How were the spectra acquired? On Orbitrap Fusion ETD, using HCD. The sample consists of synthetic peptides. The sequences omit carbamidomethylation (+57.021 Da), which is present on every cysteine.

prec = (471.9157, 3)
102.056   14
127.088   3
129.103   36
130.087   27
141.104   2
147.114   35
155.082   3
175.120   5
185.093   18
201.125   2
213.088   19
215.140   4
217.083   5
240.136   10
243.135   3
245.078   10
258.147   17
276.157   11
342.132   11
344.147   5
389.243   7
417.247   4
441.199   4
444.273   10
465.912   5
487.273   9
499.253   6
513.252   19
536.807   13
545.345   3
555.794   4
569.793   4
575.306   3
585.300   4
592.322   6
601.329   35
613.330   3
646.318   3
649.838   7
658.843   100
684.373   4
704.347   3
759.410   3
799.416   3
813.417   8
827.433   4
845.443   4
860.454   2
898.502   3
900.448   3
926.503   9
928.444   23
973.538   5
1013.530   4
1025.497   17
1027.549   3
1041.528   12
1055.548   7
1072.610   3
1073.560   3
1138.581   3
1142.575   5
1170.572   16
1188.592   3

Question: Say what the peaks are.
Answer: y1 +K (147.11), y2 +E (276.16), y3 +L (389.24), y5 +GE (575.31), y6 +E (704.35), y7 +R (860.45), y8 +L (973.54), y8++ (487.27), y9 +V (1072.61), y9++ (536.81), y10++ +E (601.33), y11++ +D (658.84), b2 +PD (213.09), b3 +E (342.13), b4 +V (441.20), b9 (1025.50), b9++ (513.25), b10 +L (1138.58), b10++ (569.79), y1-H2O (129.10), y1-NH3 (130.09), y2-H2O (258.15), y10-H2O++ (592.32), y11-H2O++ (649.84), a2 (185.09), p-H2O+++ (465.91), int EL-CO (215.14), int DE-CO (217.08), int EL (243.14), int DE (245.08), int DEV (344.15), imm(E) (102.06)

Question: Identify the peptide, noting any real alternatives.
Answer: PDEVLREGELEK (very strong, 99%)

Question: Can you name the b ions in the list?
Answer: b2, b3, b4, b9 and b10.

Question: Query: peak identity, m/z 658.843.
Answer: For m/z 658.843, the assignment is y11++: the last 11 residues (DEVLREGELEK), charge 2+.

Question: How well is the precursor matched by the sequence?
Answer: By calculation the m/z is 471.9122, which means an error of +7.4 ppm.

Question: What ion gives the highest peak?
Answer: That's y11++ at m/z 658.843, in other words the last 11 residues (DEVLREGELEK), charge 2+.